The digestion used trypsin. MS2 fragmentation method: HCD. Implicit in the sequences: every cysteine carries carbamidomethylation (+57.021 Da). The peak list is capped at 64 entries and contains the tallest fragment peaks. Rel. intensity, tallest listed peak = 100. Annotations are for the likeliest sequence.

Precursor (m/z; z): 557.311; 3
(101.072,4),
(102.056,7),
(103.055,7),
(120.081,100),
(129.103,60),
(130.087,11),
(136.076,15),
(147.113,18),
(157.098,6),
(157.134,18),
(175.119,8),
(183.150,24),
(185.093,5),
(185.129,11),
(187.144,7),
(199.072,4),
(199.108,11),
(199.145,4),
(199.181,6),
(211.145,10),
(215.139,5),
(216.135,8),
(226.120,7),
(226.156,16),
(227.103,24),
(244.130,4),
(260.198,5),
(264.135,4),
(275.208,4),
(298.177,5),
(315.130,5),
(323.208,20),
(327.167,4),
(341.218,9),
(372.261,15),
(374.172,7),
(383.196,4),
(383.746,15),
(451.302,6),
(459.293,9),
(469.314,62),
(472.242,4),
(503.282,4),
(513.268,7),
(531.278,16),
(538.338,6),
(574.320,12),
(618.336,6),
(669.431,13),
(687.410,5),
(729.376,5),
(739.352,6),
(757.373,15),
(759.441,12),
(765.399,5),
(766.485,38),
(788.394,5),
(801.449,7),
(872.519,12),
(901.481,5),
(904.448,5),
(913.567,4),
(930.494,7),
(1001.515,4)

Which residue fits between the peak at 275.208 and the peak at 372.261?
Observed difference: 97.053. Matching residue: proline (P). Residue mass: 97.053.

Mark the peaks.
147.113 = y1 | 275.208 = y2 | 372.261 = y3 | 469.314 = y4 | 669.431 = y6 | 766.485 = y7 | 383.746 = y7(2+) | 216.135 = b2 | 531.278 = b5 | 757.373 = b7 | 904.448 = b8 | 129.103 = y1-18 | 130.087 = y1-17 | 451.302 = y4-18 | 538.338 = y5-18 | 199.108 = b2-17 | 327.167 = b3-18 | 513.268 = b5-18 | 503.282 = a5 | 729.376 = a7 | 157.098 = int. SP-28 | 183.150 = int. PL-28 | 185.093 = int. SP | 211.145 = int. PL | 226.156 = int. PK | 227.103 = int. PE | 298.177 = int. PLS | 323.208 = int. PPK | 374.172 = int. PEF | 102.056 = Imm-E | 120.081 = Imm-F

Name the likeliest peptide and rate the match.
  SKESVPEFPLSPPKK (secure, 99%)

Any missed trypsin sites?
The missed-cleavage count is 2, with no cut after K2 and K14.

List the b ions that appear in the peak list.
b2, b5, b7 and b8.